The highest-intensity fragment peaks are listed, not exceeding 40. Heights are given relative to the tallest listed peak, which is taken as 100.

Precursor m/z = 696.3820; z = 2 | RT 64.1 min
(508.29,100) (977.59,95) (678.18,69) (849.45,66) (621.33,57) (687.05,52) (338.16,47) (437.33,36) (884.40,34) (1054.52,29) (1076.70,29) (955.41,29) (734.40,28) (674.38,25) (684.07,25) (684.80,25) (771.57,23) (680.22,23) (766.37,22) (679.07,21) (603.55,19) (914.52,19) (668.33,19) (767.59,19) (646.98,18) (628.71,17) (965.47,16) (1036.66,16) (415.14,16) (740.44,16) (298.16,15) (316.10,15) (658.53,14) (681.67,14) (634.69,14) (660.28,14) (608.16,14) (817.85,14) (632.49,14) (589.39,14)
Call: VSEVQDLIAVYR
Confidence: confident
Formula: C62H102N16O20
Calculated mass: 1390.7456 Da
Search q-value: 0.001
Peak annotations:
(508.29,100) [y4] (977.59,95) [y8] (678.18,69) [n/a] (849.45,66) [y7] (621.33,57) [y5] (687.05,52) [p-H2O 2+] (338.16,47) [y2] (437.33,36) [y3] (884.40,34) [b8] (1054.52,29) [b10] (1076.70,29) [y9] (955.41,29) [b9] (734.40,28) [y6] (674.38,25) [n/a] (684.07,25) [n/a] (684.80,25) [n/a] (771.57,23) [n/a] (680.22,23) [n/a] (766.37,22) [n/a] (679.07,21) [n/a] (603.55,19) [y10 2+] (914.52,19) [n/a] (668.33,19) [n/a] (767.59,19) [n/a] (646.98,18) [y11 2+] (628.71,17) [n/a] (965.47,16) [n/a] (1036.66,16) [n/a] (415.14,16) [b4] (740.44,16) [n/a] (298.16,15) [b3-H2O] (316.10,15) [b3] (658.53,14) [n/a] (681.67,14) [n/a] (634.69,14) [n/a] (660.28,14) [n/a] (608.16,14) [n/a] (817.85,14) [n/a] (632.49,14) [n/a] (589.39,14) [n/a]

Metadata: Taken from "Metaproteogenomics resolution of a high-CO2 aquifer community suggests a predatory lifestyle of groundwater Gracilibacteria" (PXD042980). Conditions of this sample: organism: groundwater microbial community; material: filtered groundwater biomass; setting: high-CO2 cold-water geyser groundwater; extract: SDS protein extract, in-gel tryptic digest. The protease used was trypsin. Mass spectrometer LTQ Orbitrap Elite, fragmentation CID. Fragment m/z values are accurate only to about 0.5.